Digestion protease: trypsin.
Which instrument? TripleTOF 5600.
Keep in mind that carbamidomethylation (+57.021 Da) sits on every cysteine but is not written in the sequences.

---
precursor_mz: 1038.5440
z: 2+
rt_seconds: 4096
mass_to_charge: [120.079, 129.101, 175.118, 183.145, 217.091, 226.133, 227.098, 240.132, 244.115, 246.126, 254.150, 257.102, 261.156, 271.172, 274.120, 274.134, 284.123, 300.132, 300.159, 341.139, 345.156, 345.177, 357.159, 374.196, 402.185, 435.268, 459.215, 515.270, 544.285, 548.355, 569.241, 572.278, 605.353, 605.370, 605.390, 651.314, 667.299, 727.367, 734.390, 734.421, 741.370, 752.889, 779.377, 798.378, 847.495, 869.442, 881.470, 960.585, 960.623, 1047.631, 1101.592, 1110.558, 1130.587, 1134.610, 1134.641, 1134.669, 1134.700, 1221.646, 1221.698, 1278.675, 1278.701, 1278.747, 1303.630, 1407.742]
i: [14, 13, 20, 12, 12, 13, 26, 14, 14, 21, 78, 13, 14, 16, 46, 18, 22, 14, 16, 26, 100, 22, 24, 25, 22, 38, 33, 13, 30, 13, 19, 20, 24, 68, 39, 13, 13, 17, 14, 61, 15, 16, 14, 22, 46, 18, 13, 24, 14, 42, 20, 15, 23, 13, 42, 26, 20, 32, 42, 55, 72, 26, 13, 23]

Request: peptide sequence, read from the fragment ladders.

The neutral mass of the precursor (m/z 1038.5440, 2+) is 2075.073 Da.

y ladder (C-terminus first), start = water + proton (19.018):
y1 175.118: +156.100 = R
y3 435.268: +260.150 = possibly F + L/I
y4 548.355: +113.087 = L/I
y5 605.370: +57.015 = G
y6 734.421: +129.051 = E
y7 847.495: +113.074 = L/I
y8 960.585: +113.090 = L/I
y9 1047.631: +87.046 = S
y11 1221.698: +174.067 = maybe S + S
y12 1278.701: +57.003 = G
y13 1407.742: +129.041 = E
Beyond the last y ion, up to the whole peptide (MH+): 668.34 = a stretch that the mass alone does not identify

b series, reading in from the N-terminus, initial value a proton (1.007):
b2 274.120: +273.113 = possibly C(+57.02) + L/I, or S + W
b3 345.156: +71.036 = A
b5 515.270: +170.114 = possibly A + V, or G + L/I
b6 572.278: +57.008 = G
b8 798.378: +226.100 = possibly E + P

Across the two ladders, b 572.278 to the complement of y 1407.742: 97.07 = P

Partial sequence: [gap 273.113]A[gap 170.114]GPEG[gap 174.067]SLLEGL[gap 260.150]R. Read L as L or I.

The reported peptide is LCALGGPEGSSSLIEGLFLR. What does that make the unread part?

273.113: LC(cam), 273.115 by calculation
170.114: LG, 170.106 by calculation
174.067: SS, 174.064 by calculation
260.150: FL, 260.152 by calculation
Calculated mass 2075.072 Da; observed 2075.073 Da.

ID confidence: 99%
Peak assignments: 120.08 (immonium F); 175.12 (y1); 246.13 (a2); 271.17 (y2-NH3); 274.12 (b2); 284.12 (internal GPE); 345.16 (b3); 435.27 (y3); 515.27 (b5); 544.29 (a6); 548.36 (y4); 572.28 (b6); 605.37 (y5); 734.42 (y6); 752.89 (y14²⁺); 798.38 (b8); 847.50 (y7); 960.59 (y8); 1047.63 (y9); 1134.64 (y10); 1221.70 (y11); 1278.70 (y12); 1407.74 (y13)